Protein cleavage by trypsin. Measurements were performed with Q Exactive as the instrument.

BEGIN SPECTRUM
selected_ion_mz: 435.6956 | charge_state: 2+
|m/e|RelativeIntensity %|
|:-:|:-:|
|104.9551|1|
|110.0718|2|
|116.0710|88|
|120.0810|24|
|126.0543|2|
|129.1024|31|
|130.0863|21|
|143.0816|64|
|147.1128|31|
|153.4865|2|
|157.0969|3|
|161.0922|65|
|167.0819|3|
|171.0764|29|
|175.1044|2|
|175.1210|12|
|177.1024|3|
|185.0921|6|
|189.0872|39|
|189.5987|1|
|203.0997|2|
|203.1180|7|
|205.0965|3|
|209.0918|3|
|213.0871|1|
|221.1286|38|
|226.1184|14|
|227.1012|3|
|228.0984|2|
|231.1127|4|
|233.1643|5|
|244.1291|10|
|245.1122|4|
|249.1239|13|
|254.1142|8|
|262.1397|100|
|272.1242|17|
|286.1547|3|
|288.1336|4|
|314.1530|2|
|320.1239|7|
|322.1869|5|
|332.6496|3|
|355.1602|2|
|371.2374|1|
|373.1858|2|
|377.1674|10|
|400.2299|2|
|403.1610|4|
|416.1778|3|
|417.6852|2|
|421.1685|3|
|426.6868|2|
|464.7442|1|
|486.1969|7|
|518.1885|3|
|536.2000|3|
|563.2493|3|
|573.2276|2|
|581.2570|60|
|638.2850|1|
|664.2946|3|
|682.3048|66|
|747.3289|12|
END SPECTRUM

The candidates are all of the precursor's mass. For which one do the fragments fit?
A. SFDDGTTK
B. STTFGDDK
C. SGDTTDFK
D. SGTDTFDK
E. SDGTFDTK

It is B, STTFGDDK. Matched ions (b and y): 1 for A, 6 for B, 1 for C, 2 for D and 1 for E.

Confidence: almost certain, 99%
Annotated peaks:
120.0810  immonium F
129.1024  y_1-H2O
130.0863  y_1-NH3
147.1128  y_1
161.0922  a_2
171.0764  b_2-H2O
177.1024  internal-FG-CO
189.0872  b_2
205.0965  internal-FG
221.1286  internal-TF-CO
231.1127  internal-TF-H2O
244.1291  y_2-H2O
245.1122  y_2-NH3
249.1239  internal-TF
262.1397  y_2
272.1242  b_3-H2O
320.1239  internal-FGD
332.6496  y_6-H2O(2+)
377.1674  y_3
416.1778  y_4-H2O
426.6868  precursor-H2O(2+)
563.2493  y_5-H2O
581.2570  y_5
664.2946  y_6-H2O
682.3048  y_6